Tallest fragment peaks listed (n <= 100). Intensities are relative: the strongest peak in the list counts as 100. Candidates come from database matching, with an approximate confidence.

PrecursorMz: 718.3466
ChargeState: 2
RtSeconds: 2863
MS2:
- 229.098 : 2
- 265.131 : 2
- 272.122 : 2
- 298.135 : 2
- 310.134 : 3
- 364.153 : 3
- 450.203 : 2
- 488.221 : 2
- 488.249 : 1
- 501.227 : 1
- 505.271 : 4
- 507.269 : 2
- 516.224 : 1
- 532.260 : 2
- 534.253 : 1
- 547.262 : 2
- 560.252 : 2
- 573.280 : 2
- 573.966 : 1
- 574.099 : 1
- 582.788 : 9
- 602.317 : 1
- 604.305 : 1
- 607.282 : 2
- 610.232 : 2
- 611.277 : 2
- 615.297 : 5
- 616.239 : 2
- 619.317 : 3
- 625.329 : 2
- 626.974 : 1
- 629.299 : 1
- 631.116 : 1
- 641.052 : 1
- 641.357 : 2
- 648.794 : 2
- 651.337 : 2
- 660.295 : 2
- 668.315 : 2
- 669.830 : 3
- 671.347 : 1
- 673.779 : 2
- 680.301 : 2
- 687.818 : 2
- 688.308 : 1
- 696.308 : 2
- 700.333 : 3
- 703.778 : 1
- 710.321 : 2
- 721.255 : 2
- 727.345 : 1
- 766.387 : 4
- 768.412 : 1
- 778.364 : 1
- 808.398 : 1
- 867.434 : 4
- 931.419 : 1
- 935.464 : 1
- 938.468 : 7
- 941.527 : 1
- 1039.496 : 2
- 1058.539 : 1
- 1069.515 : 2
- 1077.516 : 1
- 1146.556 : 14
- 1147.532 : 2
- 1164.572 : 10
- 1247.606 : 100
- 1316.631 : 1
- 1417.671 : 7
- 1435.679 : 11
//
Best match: TST[-18.0106]PEATFNPNFK
Confidence: 65%
Also possible: TS[-18.0106]TPEATFNPNFK [20%]; T[-18.0106]STPEATFNPNFK [5%]
Positional isomers that this scan does not fully resolve.
Protein's organism: Flavobacterium johnsoniae; Precursor neutral mass: 1434.679 Da
Fragment matches for the leading candidate: 272.122: b3, 488.249: y4-NH3, 505.271: y4, 534.253: y9^2, 582.788: y10^2, 615.297: y11-H2O^2, 619.317: y5, 660.295: int(PEATFN), 766.387: y6, 867.434: y7, 931.419: b9, 938.468: y8, 1146.556: y10-H2O, 1147.532: y10-NH3, 1164.572: y10, 1247.606: y11, 1316.631: y12-H2O, 1435.679: precursor

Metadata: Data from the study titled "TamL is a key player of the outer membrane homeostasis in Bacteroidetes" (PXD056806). The analysed material came from Flavobacterium johnsoniae. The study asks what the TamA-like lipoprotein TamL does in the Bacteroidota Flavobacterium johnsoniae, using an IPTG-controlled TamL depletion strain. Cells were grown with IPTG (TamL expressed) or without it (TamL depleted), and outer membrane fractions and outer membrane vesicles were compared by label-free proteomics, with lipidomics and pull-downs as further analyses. Sample details: medium: CYE medium. For digestion, trypsin was used. The mass spectrometer used for acquisition was timsTOF Pro.